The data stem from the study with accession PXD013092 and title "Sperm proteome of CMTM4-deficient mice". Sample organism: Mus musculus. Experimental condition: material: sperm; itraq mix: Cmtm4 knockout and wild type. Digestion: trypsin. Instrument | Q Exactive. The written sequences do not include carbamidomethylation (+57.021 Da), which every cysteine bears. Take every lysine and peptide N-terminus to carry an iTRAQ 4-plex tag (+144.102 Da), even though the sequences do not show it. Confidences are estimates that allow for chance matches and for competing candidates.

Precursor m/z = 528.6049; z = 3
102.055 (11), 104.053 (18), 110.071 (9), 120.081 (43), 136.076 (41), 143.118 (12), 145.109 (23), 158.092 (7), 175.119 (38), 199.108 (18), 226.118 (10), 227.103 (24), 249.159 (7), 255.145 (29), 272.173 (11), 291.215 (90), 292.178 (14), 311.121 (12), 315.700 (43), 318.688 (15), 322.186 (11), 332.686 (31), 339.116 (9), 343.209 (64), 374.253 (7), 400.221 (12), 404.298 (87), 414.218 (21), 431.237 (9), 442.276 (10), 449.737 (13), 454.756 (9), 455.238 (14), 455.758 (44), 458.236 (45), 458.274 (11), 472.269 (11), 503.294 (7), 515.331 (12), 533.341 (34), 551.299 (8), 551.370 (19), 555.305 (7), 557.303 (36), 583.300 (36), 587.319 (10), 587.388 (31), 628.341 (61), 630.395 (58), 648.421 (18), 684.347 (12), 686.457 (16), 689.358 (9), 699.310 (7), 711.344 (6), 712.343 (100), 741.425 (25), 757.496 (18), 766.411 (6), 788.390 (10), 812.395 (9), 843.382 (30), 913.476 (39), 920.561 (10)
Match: FYQEMLAVDAPR (confidence 0.99)
Modifications: only the fixed ones
Molecular formula: C69[13C]3H110N17[15N]O20S
Theoretical neutral mass: 1582.7935 Da
Share of listed intensity explained: 44%
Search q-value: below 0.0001
Protein match: Insulin-degrading enzyme (Ide, Q9JHR7)
Protein positions: 939-950
Peak annotations:
| m/z | ion |
|---|---|
| 102.055 | immonium E |
| 104.053 | immonium M |
| 120.081 | immonium F |
| 136.076 | immonium Y |
| 145.109 | whole tag |
| 158.092 | y1-NH3 |
| 175.119 | y1 |
| 255.145 | y2-NH3 |
| 272.173 | y2 |
| 292.178 | b1 |
| 343.209 | y3 |
| 455.238 | b2 |
| 458.236 | y4 |
| 555.305 | a3 |
| 557.303 | y5 |
| 583.300 | b3 |
| 628.341 | y6 |
| 684.347 | a4 |
| 712.343 | b4 |
| 741.425 | y7 |
| 843.382 | b5 |